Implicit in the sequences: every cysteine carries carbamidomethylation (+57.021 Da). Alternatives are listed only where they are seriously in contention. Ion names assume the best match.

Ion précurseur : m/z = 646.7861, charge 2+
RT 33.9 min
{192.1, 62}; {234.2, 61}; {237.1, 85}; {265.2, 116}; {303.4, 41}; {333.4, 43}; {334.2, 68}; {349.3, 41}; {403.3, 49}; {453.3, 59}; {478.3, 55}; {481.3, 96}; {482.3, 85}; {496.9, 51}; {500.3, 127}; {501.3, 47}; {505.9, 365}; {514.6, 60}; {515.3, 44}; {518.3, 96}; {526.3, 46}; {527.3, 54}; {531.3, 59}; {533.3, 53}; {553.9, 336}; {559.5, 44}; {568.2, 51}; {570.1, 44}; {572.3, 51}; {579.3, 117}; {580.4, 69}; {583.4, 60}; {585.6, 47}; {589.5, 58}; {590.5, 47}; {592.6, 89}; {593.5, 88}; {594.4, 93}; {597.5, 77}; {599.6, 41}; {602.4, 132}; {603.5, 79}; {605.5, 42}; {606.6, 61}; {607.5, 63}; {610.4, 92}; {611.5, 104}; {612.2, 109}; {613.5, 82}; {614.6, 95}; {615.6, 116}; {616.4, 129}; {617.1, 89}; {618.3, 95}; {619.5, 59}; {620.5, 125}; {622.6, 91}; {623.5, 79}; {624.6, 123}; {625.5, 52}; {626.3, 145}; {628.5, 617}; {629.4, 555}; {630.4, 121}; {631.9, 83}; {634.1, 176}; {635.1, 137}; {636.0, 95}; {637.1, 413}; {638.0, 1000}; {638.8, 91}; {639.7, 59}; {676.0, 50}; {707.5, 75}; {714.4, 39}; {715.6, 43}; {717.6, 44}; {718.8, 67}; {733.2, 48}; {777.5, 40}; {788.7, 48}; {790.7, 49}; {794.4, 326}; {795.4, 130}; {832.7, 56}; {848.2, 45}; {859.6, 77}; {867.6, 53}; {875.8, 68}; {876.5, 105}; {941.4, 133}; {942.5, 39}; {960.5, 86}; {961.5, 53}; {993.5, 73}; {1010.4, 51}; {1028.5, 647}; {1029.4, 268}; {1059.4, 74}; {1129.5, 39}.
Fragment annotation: precursor-H2O++ = 638.0; y9+ = 1028.5; y9-H2O++ = 505.9; y7+ = 794.4; y9+ iso1 = 1029.4; y8+ = 941.4; y7+ iso1 = 795.4; y5+ = 579.3; b2+ = 265.2; b4-H2O+ = 481.3; a2+ = 237.1; b9+ = 1059.4; b3-H2O+ = 334.2; y2+ = 234.2; y4+ = 478.3; b5-H2O+ = 568.2; y9-H2O+ = 1010.4; y3+ = 349.3; b6+ = 714.4; y8+ iso1 = 942.5
Proposed peptide: YTSFSQTEDSK (99%)
PTMs: none
Share of listed intensity explained: 33%
Bonds covered: 7 of 10
Protein match: DEX1 C-terminal domain-containing protein (A0A8W8I6E9)
Position in protein: 161-171
Observed mass: 1291.558 Da
Order not shown by the fragments: Y1-T2, S5-Q6, S10-K11

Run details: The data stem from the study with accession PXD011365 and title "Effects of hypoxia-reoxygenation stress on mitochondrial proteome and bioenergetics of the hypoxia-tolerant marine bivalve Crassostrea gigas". Sample origin: Magallana gigas. Sample conditions: material: gill mitochondria; extract: phosphoprotein-enriched mitochondrial proteins. The proteins were cleaved with trypsin. For these spectra the fragmentation method was CID. Expect fragment mass errors of up to 0.5 m/z.